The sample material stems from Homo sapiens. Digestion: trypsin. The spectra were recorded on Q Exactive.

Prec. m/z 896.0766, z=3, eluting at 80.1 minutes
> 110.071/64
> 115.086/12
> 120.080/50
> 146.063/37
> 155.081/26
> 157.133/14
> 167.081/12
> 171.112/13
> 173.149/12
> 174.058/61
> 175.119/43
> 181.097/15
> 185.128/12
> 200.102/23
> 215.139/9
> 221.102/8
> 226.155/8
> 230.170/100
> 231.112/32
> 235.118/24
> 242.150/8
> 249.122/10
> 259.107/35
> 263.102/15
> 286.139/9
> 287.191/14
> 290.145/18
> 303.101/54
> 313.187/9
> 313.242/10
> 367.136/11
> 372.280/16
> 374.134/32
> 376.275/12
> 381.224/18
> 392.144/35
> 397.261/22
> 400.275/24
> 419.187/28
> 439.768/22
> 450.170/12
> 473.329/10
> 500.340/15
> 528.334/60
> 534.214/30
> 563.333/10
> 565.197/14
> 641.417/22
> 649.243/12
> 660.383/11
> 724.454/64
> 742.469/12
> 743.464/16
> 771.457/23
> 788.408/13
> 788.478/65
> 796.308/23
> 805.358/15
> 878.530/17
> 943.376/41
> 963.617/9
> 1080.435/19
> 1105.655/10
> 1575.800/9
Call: [TMT6plex]-GLQLT[Phospho]PGIGGM[Oxidation]QQHFFDDEDR
Estimated confidence: high, 99%
Runners-up: none close
Monoisotopic mass: 2685.2097 Da
Precursor error: -0.7 ppm
Cleavages seen: 12 of 20
Taxon: Homo sapiens
Interpreted peaks: intact tag at 230.170, H immonium at 110.071, b(5)-H3PO4 at 724.454, b(3) at 528.334, F immonium at 120.080, y(1) at 175.119, y(7) at 943.376, y(4) at 534.214, y(3) at 419.187, b(2) at 400.275, y(6) at 796.308, b(4) at 641.417, y(8) at 1080.435, y(2) at 290.145, b(7)-H3PO4 at 878.530, a(2) at 372.280, a(3) at 500.340, b(1) at 287.191, y(5) at 649.243, b(10)-H3PO4 at 1105.655